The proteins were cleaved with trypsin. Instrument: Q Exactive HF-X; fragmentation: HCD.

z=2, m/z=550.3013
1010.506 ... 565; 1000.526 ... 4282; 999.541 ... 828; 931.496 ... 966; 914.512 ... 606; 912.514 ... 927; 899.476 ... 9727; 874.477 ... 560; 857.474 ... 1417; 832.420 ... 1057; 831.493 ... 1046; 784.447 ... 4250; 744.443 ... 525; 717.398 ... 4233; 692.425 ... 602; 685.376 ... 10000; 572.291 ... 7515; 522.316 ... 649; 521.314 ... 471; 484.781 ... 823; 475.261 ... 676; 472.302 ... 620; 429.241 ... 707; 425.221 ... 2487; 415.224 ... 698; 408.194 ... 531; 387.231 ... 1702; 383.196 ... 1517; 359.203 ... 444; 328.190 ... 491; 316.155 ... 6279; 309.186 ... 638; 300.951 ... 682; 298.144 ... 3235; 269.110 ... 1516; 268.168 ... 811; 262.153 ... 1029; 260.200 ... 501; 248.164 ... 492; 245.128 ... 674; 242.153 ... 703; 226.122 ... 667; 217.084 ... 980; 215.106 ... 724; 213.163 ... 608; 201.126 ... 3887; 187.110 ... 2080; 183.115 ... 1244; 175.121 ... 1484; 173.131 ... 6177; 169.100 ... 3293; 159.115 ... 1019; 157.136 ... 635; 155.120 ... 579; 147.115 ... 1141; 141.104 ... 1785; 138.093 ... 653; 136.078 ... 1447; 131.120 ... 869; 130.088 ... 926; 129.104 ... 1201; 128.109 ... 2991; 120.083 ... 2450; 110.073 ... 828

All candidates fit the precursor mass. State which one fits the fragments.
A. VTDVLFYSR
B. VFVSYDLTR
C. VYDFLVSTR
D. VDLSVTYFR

Result: A, VTDVLFYSR. Looking at matched b and y ions, we get 11 for A, 2 for B, 2 for C and 6 for D.

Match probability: 99%
Interpreted peaks: 175.121 y1, 262.153 y2, 425.221 y3, 572.291 y4, 685.376 y5, 784.447 y6, 899.476 y7, 1000.526 y8, 201.126 b2, 316.155 b3, 415.224 b4, 245.128 y2-NH3, 408.194 y3-NH3, 183.115 b2-H2O, 298.144 b3-H2O, 173.131 a2, 387.231 a4, 187.110 int(DV-CO), 213.163 int(VL), 215.106 int(DV), 217.084 int(TD), 328.190 int(DVL), 429.241 int(TDVL), 475.261 int(DVLF), 120.083 Imm-F, 136.078 Imm-Y